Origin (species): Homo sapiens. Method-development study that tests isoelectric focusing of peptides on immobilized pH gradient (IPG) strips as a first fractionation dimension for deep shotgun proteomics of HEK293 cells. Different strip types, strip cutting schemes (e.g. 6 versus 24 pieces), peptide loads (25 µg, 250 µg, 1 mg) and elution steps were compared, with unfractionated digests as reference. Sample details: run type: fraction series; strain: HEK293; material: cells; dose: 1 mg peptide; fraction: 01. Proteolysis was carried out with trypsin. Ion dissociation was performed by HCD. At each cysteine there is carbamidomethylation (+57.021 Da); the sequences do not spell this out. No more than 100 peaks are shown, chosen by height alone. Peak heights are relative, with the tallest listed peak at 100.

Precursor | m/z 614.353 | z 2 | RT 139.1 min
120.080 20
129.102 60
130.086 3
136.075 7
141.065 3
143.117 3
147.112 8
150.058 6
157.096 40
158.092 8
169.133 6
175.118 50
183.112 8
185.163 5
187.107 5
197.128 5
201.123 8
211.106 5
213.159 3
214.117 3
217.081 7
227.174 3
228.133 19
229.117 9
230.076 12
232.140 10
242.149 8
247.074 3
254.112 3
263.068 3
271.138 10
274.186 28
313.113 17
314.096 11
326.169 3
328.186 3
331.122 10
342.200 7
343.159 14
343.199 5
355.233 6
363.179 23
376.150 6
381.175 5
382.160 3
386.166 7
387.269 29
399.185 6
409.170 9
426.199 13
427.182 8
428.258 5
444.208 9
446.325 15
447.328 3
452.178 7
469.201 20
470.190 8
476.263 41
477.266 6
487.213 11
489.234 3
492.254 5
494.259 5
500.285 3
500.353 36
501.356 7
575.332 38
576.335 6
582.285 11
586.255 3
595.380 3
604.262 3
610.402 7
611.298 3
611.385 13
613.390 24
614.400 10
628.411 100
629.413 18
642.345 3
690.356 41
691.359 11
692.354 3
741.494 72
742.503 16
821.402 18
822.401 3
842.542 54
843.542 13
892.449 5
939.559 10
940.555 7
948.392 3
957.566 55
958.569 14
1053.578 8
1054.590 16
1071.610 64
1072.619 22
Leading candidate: (carb)-LNDTIQLLVR (very strong)
Share of listed intensity explained: 63%
Backbone bonds with an ion: 9 of 9
Organism: Homo sapiens
Order taken from the database: none
Interpreted peaks: 175.118 y(1), 274.186 y(2), 387.269 y(3), 500.353 y(4), 628.411 y(5), 741.494 y(6), 842.542 y(7), 957.566 y(8), 1071.610 y(9), 157.096 b(1), 271.138 b(2), 386.166 b(3), 487.213 b(4), 1053.578 b(9), 158.092 y(1)-NH3, 611.385 y(5)-NH3, 939.559 y(8)-H2O, 1054.590 y(9)-NH3, 254.112 b(2)-NH3, 469.201 b(4)-H2O, 470.190 b(4)-NH3, 582.285 b(5)-H2O, 129.102 a(1), 185.163 internal LV-CO, 213.159 internal LV, 217.081 internal DT, 227.174 internal LL, 230.076 internal ND, 242.149 internal IQ, 313.113 internal NDT-H2O, 331.122 internal NDT, 343.199 internal TIQ, 355.233 internal IQL, 444.208 internal NDTI, 501.356 y(4) M+1, 629.413 y(5) M+1, 742.503 y(6) M+1, 843.542 y(7) M+1, 940.555 y(8)-H2O M+1, 958.569 y(8) M+1, 1072.619 y(9) M+1